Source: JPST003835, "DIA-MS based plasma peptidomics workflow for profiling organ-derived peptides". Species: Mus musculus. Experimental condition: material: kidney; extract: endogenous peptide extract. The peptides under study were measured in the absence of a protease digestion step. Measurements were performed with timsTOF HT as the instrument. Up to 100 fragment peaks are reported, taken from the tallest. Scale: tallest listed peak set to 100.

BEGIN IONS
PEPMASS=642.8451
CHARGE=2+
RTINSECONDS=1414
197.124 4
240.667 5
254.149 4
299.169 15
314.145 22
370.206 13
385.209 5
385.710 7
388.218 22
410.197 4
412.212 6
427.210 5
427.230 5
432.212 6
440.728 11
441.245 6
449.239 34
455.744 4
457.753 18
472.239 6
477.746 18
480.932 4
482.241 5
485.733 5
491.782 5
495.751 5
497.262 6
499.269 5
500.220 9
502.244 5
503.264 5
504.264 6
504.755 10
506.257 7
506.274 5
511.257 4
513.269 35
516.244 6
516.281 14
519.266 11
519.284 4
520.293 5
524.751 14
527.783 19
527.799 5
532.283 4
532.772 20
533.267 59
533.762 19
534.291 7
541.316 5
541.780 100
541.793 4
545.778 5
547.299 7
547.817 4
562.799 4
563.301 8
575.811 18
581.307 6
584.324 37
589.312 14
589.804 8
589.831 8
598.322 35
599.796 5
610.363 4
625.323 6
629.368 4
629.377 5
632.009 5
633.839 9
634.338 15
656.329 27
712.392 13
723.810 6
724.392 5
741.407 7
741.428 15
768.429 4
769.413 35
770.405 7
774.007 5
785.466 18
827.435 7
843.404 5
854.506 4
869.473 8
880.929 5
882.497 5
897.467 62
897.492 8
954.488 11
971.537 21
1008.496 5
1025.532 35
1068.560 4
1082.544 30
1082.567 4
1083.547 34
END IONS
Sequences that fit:
#1 AGGQWRLQQGLA, probability 0.99
Monoisotopic mass: 1283.6735 Da; Explained intensity: 59%; Cleavages seen: 8 of 11; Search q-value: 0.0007; From protein: Large ribosomal subunit protein mL52 (Mrpl52, Q9D0Y8); Location: 22-33; Taxon: Mus musculus; Neutral mass: 1283.676 Da; Residues the ladder does not order: A1-Q4
Peak labels: 314.145: b4; 385.209: b7 2+; 388.218: y4; 427.230: internal-LQQG; 440.728: b8-NH3 2+; 449.239: b8 2+; 500.220: b5; 504.264: b9-H2O 2+; 504.755: b9-NH3 2+; 513.269: b9 2+; 516.281: y5; 532.772: b10-H2O 2+; 533.267: b10-NH3 2+; 541.780: b10 2+; 541.793: y9-NH3 2+; 589.312: b11-H2O 2+; 589.804: b11-NH3 2+; 598.322: b11 2+; 629.368: y6; 633.839: prec-H2O 2+; 634.338: prec-NH3 2+; 656.329: b6; 768.429: y7-NH3; 769.413: b7; 785.466: y7; 869.473: a8; 897.467: b8; 971.537: y8; 1008.496: b9-NH3; 1025.532: b9; 1082.544: b10; 1082.567: y9-NH3; 1083.547: b10 isotope